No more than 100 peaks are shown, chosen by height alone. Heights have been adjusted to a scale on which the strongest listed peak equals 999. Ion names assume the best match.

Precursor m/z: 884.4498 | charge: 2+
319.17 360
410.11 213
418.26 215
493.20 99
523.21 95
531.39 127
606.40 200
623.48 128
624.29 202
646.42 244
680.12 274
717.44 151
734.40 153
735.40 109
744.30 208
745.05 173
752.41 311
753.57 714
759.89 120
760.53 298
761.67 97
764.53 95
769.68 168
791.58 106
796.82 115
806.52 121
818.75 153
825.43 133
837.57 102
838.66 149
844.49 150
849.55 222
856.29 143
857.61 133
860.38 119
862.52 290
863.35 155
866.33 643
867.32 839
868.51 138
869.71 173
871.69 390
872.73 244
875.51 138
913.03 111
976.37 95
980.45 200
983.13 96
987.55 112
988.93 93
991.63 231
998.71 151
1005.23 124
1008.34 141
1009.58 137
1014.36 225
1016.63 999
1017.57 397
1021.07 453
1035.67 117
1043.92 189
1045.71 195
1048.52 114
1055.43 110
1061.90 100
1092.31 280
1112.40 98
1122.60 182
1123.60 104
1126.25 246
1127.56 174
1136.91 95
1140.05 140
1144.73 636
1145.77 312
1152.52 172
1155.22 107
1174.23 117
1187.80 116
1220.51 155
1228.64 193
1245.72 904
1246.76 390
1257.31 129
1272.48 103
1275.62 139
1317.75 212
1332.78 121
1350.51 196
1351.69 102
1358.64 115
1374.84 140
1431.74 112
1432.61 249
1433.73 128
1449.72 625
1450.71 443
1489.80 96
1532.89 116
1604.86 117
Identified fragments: y3 +TAK 319.17 | y4 +V 418.26 | y5 +L 531.39 | y6 +D 646.42 | y7 +N 760.53 | y9 +QQ 1016.63 | y10 +Q 1144.73 | y11 +T 1245.72 | y11²⁺ 623.48 | y12 +L 1358.64 | y12²⁺ 680.12 | y13²⁺ +F 753.57 | b3 +FDF 410.11 | b4 +L 523.21 | b5 +T 624.29 | b6 +Q 752.41 | b9 +QQN 1122.60 | b12 +DLV 1449.72 | y11-NH3 1228.64 | b5-H2O 606.40 | b6-H2O 734.40 | b7-H2O 862.52 | b12-H2O 1431.74 | b13-H2O 1532.89 | b14-NH3 1604.86 | parent-H2O²⁺ 875.51 | y7 iso1 761.67 | b7-H2O iso1 863.35 | y9 iso1 1017.57 | b9 iso1 1123.60 | y10 iso1 1145.77 | y11 iso1 1246.76 | b12 iso1 1450.71
Suggested sequence: FDFLTQQQNDLVTAK
Conf.: very strong
PTMs: none; Elemental formula: C79H122N20O26; Precursor error: +0.6 ppm; Explained intensity: 46%; Neutral mass: 1766.885 Da

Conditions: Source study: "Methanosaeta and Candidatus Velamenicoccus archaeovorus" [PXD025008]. Conditions of this sample: run type: fraction series; organism: Methanosaeta and Candidatus Velamenicoccus archaeovorus (enrichment culture); material: cells; medium: methanogenic medium with limonene as carbon source; fraction: gel slice 02. Cleavage enzyme: trypsin. Acquired on LTQ Orbitrap Velos with CID. Fragments were measured at unit resolution, so match them within 0.5 m/z.